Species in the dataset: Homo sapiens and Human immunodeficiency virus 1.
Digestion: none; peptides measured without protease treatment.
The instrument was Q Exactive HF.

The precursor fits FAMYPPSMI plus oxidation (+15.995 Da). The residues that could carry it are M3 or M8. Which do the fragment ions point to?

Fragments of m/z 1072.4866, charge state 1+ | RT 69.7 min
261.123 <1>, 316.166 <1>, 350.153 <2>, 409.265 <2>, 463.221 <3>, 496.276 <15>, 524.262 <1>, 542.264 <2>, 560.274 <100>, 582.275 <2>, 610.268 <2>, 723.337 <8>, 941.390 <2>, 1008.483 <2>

Localized to M8: FAMYPPSM(ox)I. Compatible with y4 at 463.221, y5 at 560.274 and y6 at 723.337: M8. Not compatible: M3.

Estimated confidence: 99%
Peak annotations:
y4 463.221
y5 560.274
y6 723.337
b3 350.153
b5 610.268
b8 941.390
y5-CH4SO 496.276
y5-H2O 542.264
a5 582.275
precursor-CH4SO 1008.483
internal YP 261.123